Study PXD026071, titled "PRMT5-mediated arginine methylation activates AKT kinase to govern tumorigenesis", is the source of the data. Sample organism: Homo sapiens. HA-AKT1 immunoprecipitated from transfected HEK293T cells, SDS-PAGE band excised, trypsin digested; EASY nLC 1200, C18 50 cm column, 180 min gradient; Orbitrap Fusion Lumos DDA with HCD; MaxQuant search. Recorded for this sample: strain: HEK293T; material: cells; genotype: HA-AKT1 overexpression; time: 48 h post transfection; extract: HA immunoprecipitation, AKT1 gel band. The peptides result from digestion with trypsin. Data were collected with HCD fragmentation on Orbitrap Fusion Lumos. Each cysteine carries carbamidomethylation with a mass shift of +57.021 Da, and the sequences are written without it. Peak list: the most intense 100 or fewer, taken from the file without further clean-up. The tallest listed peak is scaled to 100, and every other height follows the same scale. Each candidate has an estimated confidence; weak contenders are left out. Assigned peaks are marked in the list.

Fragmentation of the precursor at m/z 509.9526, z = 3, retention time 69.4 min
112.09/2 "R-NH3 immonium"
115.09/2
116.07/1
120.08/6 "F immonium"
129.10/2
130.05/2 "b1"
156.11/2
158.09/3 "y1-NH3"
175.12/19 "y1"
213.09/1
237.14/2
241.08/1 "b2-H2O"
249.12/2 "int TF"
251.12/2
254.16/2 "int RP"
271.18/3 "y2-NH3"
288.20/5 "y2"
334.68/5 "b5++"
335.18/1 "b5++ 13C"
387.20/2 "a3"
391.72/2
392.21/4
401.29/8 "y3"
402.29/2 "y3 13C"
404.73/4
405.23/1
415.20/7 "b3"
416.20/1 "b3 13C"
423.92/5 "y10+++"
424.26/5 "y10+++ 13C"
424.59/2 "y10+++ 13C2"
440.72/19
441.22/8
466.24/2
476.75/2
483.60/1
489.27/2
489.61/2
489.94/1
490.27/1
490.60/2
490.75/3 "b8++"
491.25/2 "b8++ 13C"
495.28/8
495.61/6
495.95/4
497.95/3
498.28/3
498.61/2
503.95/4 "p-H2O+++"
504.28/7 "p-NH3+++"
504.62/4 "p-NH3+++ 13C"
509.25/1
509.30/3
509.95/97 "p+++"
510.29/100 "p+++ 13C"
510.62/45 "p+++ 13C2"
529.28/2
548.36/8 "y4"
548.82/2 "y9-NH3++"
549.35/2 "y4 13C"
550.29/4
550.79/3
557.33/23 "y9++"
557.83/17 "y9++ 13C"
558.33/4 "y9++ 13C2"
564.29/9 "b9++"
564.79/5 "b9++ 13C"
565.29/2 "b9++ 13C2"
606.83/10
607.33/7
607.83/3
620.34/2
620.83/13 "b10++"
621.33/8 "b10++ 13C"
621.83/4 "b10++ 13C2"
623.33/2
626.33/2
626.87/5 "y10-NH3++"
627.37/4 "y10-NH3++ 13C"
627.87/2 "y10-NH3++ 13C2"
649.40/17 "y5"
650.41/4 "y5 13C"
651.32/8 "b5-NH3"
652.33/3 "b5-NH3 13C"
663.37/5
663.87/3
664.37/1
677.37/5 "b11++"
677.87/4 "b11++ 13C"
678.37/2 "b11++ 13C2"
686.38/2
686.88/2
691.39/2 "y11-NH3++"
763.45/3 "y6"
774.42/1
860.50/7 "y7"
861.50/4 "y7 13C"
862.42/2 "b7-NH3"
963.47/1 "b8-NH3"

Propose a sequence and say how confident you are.
#1 [+27.9949]-TERPRPNTFIIR: 85%
#2 something unlisted: 15%